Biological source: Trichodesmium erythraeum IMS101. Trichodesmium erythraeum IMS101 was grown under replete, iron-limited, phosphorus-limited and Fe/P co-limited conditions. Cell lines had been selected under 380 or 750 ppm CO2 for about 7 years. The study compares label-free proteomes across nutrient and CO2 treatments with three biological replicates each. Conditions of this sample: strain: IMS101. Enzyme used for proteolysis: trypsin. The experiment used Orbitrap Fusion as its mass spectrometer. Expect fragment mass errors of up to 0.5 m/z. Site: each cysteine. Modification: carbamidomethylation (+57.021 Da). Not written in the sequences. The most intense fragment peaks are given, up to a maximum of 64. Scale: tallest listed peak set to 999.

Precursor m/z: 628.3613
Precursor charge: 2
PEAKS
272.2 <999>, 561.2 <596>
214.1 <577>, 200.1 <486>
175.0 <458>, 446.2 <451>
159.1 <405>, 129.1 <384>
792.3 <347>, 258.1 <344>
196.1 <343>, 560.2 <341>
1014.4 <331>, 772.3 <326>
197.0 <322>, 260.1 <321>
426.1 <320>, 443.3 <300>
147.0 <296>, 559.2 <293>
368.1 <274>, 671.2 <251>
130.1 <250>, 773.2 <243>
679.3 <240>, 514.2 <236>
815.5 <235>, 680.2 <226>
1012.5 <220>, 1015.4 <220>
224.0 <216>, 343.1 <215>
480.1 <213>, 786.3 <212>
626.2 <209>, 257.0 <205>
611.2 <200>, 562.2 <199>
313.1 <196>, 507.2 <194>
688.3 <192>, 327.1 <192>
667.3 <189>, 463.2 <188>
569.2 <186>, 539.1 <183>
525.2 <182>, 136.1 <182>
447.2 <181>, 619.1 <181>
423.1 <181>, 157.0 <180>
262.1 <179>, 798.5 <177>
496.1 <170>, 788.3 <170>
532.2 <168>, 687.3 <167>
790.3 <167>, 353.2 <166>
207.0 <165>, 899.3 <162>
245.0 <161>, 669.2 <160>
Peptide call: QIAQQQLWLK
ID confidence: firm
Chemical formula: C58H94N16O15 | Theoretical neutral mass: 1254.7085 Da | Share of listed intensity explained: 32% | Bond coverage: 8 of 9 | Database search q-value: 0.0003 | From protein: EamA domain-containing protein (Tery_0269, Q119S2) | Protein positions: 82-91 | Organism: Trichodesmium erythraeum | Measured neutral mass: 1254.708 Da
Explained peaks:
- y1-H2O, 129.1
- y1, 147.0
- immonium W, 159.1
- a2, 214.1
- b2-H2O, 224.0
- y2, 260.1
- b3, 313.1
- b4-H2O, 423.1
- y3, 446.2
- y3 isotope, 447.2
- y4, 559.2
- b5, 569.2
- precursor-H2O^2, 619.1
- b6-H2O, 679.3
- y5, 687.3
- b7-H2O, 792.3
- y6, 815.5
- y8, 1014.4
- y8 isotope, 1015.4